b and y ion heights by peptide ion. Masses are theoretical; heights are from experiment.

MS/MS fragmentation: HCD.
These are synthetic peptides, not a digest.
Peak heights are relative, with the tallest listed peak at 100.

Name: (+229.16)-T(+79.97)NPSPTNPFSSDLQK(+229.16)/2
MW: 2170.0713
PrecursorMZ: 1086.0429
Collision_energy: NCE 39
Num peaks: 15
376.276 100 y1
411.184 33 b1
504.334 47 y2
525.227 16 b2
575.819 3 y8²⁺
617.418 86 y3
709.312 4 b4
731.891 3 y11²⁺
732.445 18 y4
819.477 21 y5
906.509 34 y6
1053.578 5 y7
1150.631 64 y8
1462.774 17 y11
1646.859 10 y13

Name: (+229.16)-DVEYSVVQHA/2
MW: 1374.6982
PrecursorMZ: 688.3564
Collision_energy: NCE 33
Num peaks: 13
227.114 100 y2
345.197 26 b1
355.172 7 y3
444.266 16 b2
454.241 7 y4
573.308 43 b3
640.341 1 y6
643.833 3 b9²⁺
736.371 30 b4
823.404 69 b5
922.472 54 b6
1021.540 38 b7
1149.599 19 b8

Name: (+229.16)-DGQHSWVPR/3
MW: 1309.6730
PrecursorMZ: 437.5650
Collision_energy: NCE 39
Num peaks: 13
175.119 78 y1
186.124 2 y3²⁺
272.172 56 y2
334.172 10 b4²⁺
345.197 35 b1
371.240 22 y3
377.688 10 b5²⁺
402.219 50 b2
530.277 100 b3
557.319 31 y4
644.352 48 y5
667.336 4 b4
781.410 3 y6

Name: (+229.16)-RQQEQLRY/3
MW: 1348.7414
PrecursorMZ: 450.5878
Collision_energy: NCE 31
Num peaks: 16
182.081 12 y1
193.639 8 b1²⁺
257.669 3 b2²⁺
321.698 3 b3²⁺
338.182 8 y2
386.219 10 b4²⁺
386.271 5 b1
450.248 84 b5²⁺
451.266 100 y3
506.790 23 b6²⁺
514.330 10 b2
579.325 29 y4
708.367 16 y5
836.426 9 y6
899.490 3 b5
964.485 4 y7

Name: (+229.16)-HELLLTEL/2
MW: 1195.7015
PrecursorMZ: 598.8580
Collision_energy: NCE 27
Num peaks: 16
132.102 10 y1
261.145 26 y2
361.724 100 b4²⁺
362.192 49 y3
367.229 5 b1
418.266 82 b5²⁺
468.789 74 b6²⁺
475.276 13 y4
496.272 13 b2
533.311 79 b7²⁺
588.360 3 y5
609.356 41 b3
722.440 95 b4
835.524 95 b5
936.572 33 b6
1065.614 8 b7

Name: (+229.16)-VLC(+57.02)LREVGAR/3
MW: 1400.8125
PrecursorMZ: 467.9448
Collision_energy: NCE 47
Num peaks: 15
175.119 100 y1
246.156 7 y2
303.178 31 y3
329.239 86 b1
400.741 8 y7²⁺
402.246 38 y4
436.273 16 b5²⁺
442.323 79 b2
500.794 11 b6²⁺
531.289 32 y5
537.298 5 y9²⁺
550.328 3 b7²⁺
578.839 5 b8²⁺
602.353 32 b3
715.437 7 b4

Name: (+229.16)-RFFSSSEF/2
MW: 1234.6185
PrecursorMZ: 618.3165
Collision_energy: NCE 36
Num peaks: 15
166.086 59 y1
295.129 4 y2
382.161 4 y3
384.224 13 b4²⁺
386.271 14 b1
427.740 19 b5²⁺
471.256 42 b6²⁺
533.340 5 b2
535.777 100 b7²⁺
556.225 4 y5
680.408 6 b3
767.440 13 b4
854.472 16 b5
941.504 21 b6
1070.547 24 b7

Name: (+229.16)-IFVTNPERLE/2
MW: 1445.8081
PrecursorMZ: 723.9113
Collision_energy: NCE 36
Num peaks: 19
148.060 5 y1
261.145 11 y2
343.254 100 b1
417.246 40 y3
479.254 6 y8²⁺
490.323 55 b2
546.288 1 y4
589.391 41 b3
593.843 98 b8²⁺
643.341 32 y5
650.385 20 b9²⁺
690.439 31 b4
757.384 14 y6
804.482 70 b5
858.432 30 y7
901.534 2 b6
957.500 26 y8
1030.577 12 b7
1104.568 74 y9

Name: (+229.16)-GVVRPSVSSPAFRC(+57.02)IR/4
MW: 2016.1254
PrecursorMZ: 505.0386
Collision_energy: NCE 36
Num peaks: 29
175.119 29 y1
287.192 4 b1
288.203 5 y2
302.671 2 y4²⁺
321.218 47 b4²⁺
376.205 2 y5²⁺
386.260 34 b2
413.261 7 b6²⁺
448.234 15 y3
459.575 7 y12³⁺
460.250 10 y7²⁺
462.795 11 b7²⁺
503.766 5 y8²⁺
506.311 13 b8²⁺
523.974 13 b13³⁺
544.631 2 y14³⁺
547.282 30 y9²⁺
549.827 82 b9²⁺
577.317 10 b14³⁺
577.654 15 y15³⁺
596.816 19 y10²⁺
598.353 4 b10²⁺
615.012 11 b15³⁺
633.872 28 b11²⁺
640.332 29 y11²⁺
688.859 100 y12²⁺
707.406 5 b12²⁺
751.403 1 y5
1093.557 1 y9

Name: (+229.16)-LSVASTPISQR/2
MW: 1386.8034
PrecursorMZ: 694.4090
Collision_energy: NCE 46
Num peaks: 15
175.119 100 y1
303.178 18 y2
343.254 71 b1
390.210 19 y3
430.286 100 b2
503.294 4 y4
523.285 2 y10²⁺
529.355 83 b3
600.392 74 b4
687.424 66 b5
701.394 7 y6
788.472 43 b6
859.463 19 y8
958.532 12 y9
1045.564 30 y10

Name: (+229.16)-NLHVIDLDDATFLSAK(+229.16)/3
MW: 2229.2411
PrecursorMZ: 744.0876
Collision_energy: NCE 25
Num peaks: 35
297.682 7 b3²⁺
347.216 11 b4²⁺
376.276 25 y1
397.752 1 y5²⁺
403.758 6 b5²⁺
447.313 37 y2
457.297 3 b2
461.271 25 b6²⁺
517.813 9 b7²⁺
534.345 100 y3
575.327 18 b8²⁺
594.356 8 b3
632.840 46 b9²⁺
647.429 58 y4
655.364 2 y10²⁺
668.359 49 b10²⁺
693.424 9 b4
718.883 43 b11²⁺
769.419 7 y12²⁺
792.417 12 b12²⁺
794.497 32 y5
806.509 7 b5
848.959 10 b13²⁺
892.475 4 b14²⁺
895.545 17 y6
921.536 4 b6
966.582 4 y7
1034.620 2 b7
1081.609 3 y8
1149.646 2 b8
1196.636 3 y9
1264.673 2 b9
1335.711 3 b10
1424.747 2 y11
1436.758 2 b11

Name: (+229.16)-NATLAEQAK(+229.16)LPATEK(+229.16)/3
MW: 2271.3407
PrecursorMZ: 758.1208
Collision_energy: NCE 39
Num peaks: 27
344.213 32 b1
376.276 70 y1
387.732 2 y5²⁺
415.250 23 b2
444.274 2 y6²⁺
505.318 12 y2
516.298 33 b3
606.366 20 y3
622.903 7 y7²⁺
629.382 23 b4
658.421 7 y8²⁺
677.403 13 y4
693.411 71 b9²⁺
700.419 22 b5
722.450 9 y9²⁺
749.953 26 b10²⁺
774.456 100 y5
786.972 5 y10²⁺
822.490 7 y11²⁺
829.462 18 b6
833.998 4 b12²⁺
879.032 3 y12²⁺
887.540 18 y6
929.556 8 y13²⁺
949.043 4 b14²⁺
957.520 12 b7
1028.557 12 b8

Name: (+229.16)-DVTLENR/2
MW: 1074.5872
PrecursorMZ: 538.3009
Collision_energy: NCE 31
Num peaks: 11
175.119 24 y1
289.162 100 y2
345.197 22 b1
444.266 12 b2
531.289 4 y4
545.313 25 b3
632.336 9 y5
658.397 32 b4
731.405 23 y6
787.440 91 b5
901.483 17 b6